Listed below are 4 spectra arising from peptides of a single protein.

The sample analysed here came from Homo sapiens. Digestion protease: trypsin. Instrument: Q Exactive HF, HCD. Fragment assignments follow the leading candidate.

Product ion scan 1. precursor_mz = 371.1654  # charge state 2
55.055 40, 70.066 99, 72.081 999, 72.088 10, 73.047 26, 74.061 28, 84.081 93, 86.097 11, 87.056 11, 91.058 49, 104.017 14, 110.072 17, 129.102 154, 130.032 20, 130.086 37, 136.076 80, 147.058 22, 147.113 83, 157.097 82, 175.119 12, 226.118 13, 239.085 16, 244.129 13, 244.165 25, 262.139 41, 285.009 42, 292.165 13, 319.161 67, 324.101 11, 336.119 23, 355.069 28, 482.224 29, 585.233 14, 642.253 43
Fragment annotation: 147.113 y1 +K, 262.139 y2 +D, 319.161 y3 +G, 482.224 y4 +Y, 585.233 y5 +C, 642.253 y6 +G, 157.097 b2 +VG, 130.086 y1-NH3, 244.129 y2-H2O, 129.102 a2, 324.101 internal-GCY, 336.119 internal-YGD, 72.081 Imm-V, 84.081 Imm-K-NH3, 136.076 Imm-Y
Peptide matches:
1. VGCYGDK	high

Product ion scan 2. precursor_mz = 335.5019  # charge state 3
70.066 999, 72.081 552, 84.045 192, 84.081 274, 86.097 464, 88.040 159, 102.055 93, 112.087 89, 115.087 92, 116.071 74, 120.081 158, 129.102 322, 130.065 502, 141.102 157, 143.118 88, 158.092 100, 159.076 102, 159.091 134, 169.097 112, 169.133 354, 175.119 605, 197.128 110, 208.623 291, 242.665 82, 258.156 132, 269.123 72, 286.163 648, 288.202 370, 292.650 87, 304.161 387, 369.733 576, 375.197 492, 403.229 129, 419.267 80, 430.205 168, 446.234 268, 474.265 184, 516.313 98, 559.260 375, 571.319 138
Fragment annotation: 175.119 y1 +R, 304.161 y2 +E, 375.197 y3 +A, 446.234 y4 +A, 258.156 b2 +RT, 559.260 b4 +WD, 158.092 y1-NH3, 84.045 Imm-E-H2O, 88.040 Imm-D, 102.055 Imm-E, 112.087 Imm-R-NH3, 159.091 Imm-W
Peptide matches:
1. RTWDAAER	high

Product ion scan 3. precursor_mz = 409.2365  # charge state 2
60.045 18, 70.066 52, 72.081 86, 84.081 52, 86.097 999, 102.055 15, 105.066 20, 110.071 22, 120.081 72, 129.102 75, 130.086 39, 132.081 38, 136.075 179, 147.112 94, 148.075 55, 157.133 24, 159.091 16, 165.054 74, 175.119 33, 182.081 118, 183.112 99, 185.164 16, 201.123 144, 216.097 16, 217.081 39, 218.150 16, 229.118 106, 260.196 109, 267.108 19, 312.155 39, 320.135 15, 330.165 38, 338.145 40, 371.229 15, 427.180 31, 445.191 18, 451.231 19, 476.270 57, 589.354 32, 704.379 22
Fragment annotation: 147.112 y1 +K, 260.196 y2 +I, 476.270 y4 +SE, 589.354 y5 +I, 704.379 y6 +D, 229.118 b2 +LD, 129.102 y1-H2O, 130.086 y1-NH3, 371.229 y3-H2O, 201.123 a2, 217.081 internal-SE, 312.155 internal-ISE-H2O, 330.165 internal-ISE, 445.191 internal-DISE, 60.045 Imm-S, 84.081 Imm-K-NH3, 86.097 Imm-L/I, 102.055 Imm-E
Peptide matches:
1. LDISEIK	high

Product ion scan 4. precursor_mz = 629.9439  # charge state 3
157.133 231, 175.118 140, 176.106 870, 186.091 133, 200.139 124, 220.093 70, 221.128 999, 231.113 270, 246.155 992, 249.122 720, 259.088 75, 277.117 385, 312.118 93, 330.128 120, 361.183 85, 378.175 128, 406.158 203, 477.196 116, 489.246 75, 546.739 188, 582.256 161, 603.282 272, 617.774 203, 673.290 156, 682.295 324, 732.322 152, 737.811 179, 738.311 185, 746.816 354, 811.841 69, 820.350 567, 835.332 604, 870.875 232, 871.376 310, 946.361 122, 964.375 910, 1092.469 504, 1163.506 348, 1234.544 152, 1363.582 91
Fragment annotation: 175.118 y1 +R, 246.155 y2 +A, 361.183 y3 +D, 603.282 y5 +NQ, 732.322 y6 +E, 835.332 y7 +C, 964.375 y8 +E, 1092.469 y9 +K, 546.739 y9²⁺, 1163.506 y10 +A, 582.256 y10²⁺, 1234.544 y11 +A, 617.774 y11²⁺, 1363.582 y12 +E, 682.295 y12²⁺, 746.816 y13²⁺ +E, 820.350 y14²⁺ +F, 870.875 y15²⁺ +T, 249.122 b2 +FT, 946.361 y8-H2O, 673.290 y12-H2O²⁺, 737.811 y13-H2O²⁺, 738.311 y13-NH3²⁺, 811.841 y14-NH3²⁺, 231.113 b2-H2O, 378.175 b3-H2O, 221.128 a2, 200.139 internal-AK, 277.117 internal-FE, 312.118 internal-EEA-H2O, 330.128 internal-EEA, 406.158 internal-FEE, 477.196 internal-FEEA, 871.376 y15²⁺ isotope
Peptide matches:
1. FTFEEAAKECENQDAR	high

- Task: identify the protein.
  Versican core protein (VCAN, P13611).